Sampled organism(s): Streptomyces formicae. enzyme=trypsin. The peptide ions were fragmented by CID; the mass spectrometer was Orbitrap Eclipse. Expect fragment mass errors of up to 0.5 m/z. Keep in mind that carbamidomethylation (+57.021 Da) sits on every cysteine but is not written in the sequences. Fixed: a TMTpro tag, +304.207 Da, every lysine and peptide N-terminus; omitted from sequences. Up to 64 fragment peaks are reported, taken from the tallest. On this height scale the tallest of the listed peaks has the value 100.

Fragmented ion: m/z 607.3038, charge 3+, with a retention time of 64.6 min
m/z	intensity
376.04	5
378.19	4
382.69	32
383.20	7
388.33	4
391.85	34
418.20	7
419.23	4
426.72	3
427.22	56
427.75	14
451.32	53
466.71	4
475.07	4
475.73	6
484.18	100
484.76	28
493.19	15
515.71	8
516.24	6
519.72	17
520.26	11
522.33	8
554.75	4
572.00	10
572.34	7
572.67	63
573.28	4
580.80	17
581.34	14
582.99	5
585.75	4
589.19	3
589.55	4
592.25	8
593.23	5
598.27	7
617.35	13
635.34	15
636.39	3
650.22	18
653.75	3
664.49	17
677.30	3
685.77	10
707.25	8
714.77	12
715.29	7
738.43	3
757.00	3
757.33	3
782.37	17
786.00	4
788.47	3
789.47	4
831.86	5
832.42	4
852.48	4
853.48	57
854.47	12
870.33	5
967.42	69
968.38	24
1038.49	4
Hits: {"TGATFAPYDVTCGR": "very high, 99%"}
Precursor error: +0.0 ppm
Share of listed intensity explained: 48%
Backbone bonds with an ion: 8 of 13
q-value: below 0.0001
Observed mass: 1818.890 Da
Fragment assignments:
376.04	5	n/a
378.19	4	a1
382.69	32	n/a
383.20	7	n/a
388.33	4	n/a
391.85	34	b5++
418.20	7	n/a
419.23	4	n/a
426.72	3	n/a
427.22	56	n/a
427.75	14	n/a
451.32	53	n/a
466.71	4	n/a
475.07	4	n/a
475.73	6	n/a
484.18	100	y8++
484.76	28	n/a
493.19	15	y4
515.71	8	n/a
516.24	6	b3-H2O
519.72	17	y9++
520.26	11	n/a
522.33	8	n/a
554.75	4	n/a
572.00	10	n/a
572.34	7	n/a
572.67	63	n/a
573.28	4	n/a
580.80	17	n/a
581.34	14	n/a
582.99	5	n/a
585.75	4	n/a
589.19	3	n/a
589.55	4	n/a
592.25	8	y5
593.23	5	n/a
598.27	7	n/a
617.35	13	b4-H2O
635.34	15	b4
636.39	3	b4 13C
650.22	18	n/a
653.75	3	n/a
664.49	17	b10++
677.30	3	n/a
685.77	10	n/a
707.25	8	y6
714.77	12	b11++
715.29	7	n/a
738.43	3	n/a
757.00	3	n/a
757.33	3	n/a
782.37	17	b5
786.00	4	n/a
788.47	3	n/a
789.47	4	n/a
831.86	5	n/a
832.42	4	n/a
852.48	4	n/a
853.48	57	b6
854.47	12	b6 13C
870.33	5	y7
967.42	69	y8
968.38	24	y8 13C
1038.49	4	y9